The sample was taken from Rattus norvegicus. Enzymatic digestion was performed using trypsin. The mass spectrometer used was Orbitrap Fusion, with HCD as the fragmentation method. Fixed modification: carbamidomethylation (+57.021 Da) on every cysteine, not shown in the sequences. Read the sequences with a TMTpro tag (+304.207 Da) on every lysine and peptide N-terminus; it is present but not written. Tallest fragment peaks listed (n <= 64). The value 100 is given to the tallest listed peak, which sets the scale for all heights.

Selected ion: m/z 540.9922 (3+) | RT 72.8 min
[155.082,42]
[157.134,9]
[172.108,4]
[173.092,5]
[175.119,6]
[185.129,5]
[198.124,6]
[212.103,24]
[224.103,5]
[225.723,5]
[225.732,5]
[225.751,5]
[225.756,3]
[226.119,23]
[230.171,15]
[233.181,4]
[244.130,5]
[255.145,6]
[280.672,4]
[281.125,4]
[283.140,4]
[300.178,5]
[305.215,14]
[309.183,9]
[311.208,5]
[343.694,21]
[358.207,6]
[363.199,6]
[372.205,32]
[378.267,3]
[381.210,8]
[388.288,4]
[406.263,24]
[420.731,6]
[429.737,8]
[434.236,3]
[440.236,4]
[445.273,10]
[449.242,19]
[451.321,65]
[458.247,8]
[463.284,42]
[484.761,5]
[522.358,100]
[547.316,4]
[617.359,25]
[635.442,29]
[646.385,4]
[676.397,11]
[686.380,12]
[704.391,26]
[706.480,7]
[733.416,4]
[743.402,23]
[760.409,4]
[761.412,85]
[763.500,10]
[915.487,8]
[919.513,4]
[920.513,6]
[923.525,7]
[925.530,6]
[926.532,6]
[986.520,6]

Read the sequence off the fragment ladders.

The precursor ion (m/z 540.9922, charge 3+) has a neutral mass of 1619.955 Da.

y series, reading in from the C-terminus, initial value water plus a proton (19.018):
y1 451.321: +432.303 = K(+304.21)
y2 522.358: +71.037 = A
y3 635.442: +113.084 = L/I
y4 706.480: +71.038 = A
y5 763.500: +57.020 = G
Last y -> MH+ (whole peptide): 857.46 = a stretch that the mass alone does not identify

b series, read from the N-terminus, starting from a proton (1.007):
b1 406.263: +405.256 = T with the terminal +304.21
b2 463.284: +57.021 = G
b4 617.359: +154.075 = possibly G + P
b5 704.391: +87.032 = S
b6 761.412: +57.021 = G
b8 915.487: +154.075 = possibly G + P
b9 986.520: +71.033 = A
The last b ion falls 616.43 short of MH+ minus water, which corresponds to a stretch that the mass alone does not identify

b 761.412 plus y 763.500 differs from the neutral mass plus two protons by 97.06 = P

Together the steps give TG[154.075]SGPGALAK, with each open stretch written as its mass. Any L could be I.

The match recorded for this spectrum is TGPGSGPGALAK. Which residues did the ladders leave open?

154.075 = PG (calculated 154.074)
Peptide mass: 1619.949 Da (calculated).

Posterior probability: 99%
Fragment assignments:
  451.321 y1+
  522.358 y2+
  635.442 y3+
  706.480 y4+
  763.500 y5+
  406.263 b1+
  463.284 b2+
  617.359 b4+
  704.391 b5+
  761.412 b6+
  915.487 b8+
  986.520 b9+
  445.273 b2-H2O+
  686.380 b5-H2O+
  743.402 b6-H2O+
  378.267 a1+
  676.397 a5+
  733.416 a6+
  155.082 int(GP)
  157.134 int(AL-CO)
  185.129 int(AL)
  212.103 int(GPG)
  226.119 int(PGA)
  283.140 int(GPGA)
  305.215 whole tag